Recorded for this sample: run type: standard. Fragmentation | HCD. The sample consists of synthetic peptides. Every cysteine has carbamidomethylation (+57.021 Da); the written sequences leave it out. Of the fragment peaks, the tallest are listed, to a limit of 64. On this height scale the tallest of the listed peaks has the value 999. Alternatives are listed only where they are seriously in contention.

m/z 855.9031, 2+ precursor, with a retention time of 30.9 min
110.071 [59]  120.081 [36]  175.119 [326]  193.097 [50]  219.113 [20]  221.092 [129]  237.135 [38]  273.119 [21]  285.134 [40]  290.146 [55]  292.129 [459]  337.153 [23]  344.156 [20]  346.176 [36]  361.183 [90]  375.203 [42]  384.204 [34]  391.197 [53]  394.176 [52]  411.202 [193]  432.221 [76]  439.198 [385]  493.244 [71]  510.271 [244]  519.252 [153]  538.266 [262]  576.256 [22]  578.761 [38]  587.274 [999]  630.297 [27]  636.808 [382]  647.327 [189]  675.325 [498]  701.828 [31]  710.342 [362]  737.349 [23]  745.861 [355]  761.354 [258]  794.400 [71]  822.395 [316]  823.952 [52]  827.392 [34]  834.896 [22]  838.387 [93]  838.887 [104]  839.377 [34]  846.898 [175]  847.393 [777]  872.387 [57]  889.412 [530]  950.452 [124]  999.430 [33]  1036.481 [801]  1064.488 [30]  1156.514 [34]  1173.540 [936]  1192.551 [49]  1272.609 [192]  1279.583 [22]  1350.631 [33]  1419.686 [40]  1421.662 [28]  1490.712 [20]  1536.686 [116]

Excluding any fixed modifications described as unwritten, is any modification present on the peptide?
No, there is none to report.

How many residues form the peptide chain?
Its length is 15 residues.

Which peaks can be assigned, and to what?
- y1, 175.12
- y2, 290.15
- y3, 361.18
- y4, 432.22
- y5, 519.25
- y7, 761.35
- y8, 889.41
- y9, 1036.48
- y10, 1173.54
- y10(2+), 587.27
- y11, 1272.61
- y11(2+), 636.81
- y12, 1419.69
- y12(2+), 710.34
- y13, 1490.71
- y13(2+), 745.86
- y14(2+), 827.39
- b2, 221.09
- b3, 292.13
- b4, 439.20
- b5, 538.27
- b6, 675.33
- b7, 822.40
- b8, 950.45
- b9, 1064.49
- b10, 1192.55
- b11, 1279.58
- b12, 1350.63
- b13, 1421.66
- b14, 1536.69
- y2-17, 273.12
- y3-17, 344.16
- y8-17, 872.39
- y10-17, 1156.51
- y10-17(2+), 578.76
- y12-17(2+), 701.83
- y13-17(2+), 737.35
- a2, 193.10
- a4, 411.20
- a5, 510.27
- a6, 647.33
- a7, 794.40
- precursor-18(2+), 846.90
- precursor-17(2+), 847.39
- int AF, 219.11
- int VH, 237.14
- int HF, 285.13
- int FVH, 384.20
- imm. H, 110.07
- imm. F, 120.08

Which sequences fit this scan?
GYAFVHFQNQSAADR
Probability: 0.99
Other possibilities: none in contention

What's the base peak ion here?
The identity of the m/z 587.274 peak is y10(2+): the last 10 residues (HFQNQSAADR), charge 2+.

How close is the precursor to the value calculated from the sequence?
The calculated value is m/z 855.9028, and the resulting error is +0.4 ppm.

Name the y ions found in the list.
y1, y2, y3, y4, y5, y7, y8, y9, y10, y11, y12, y13 and y14.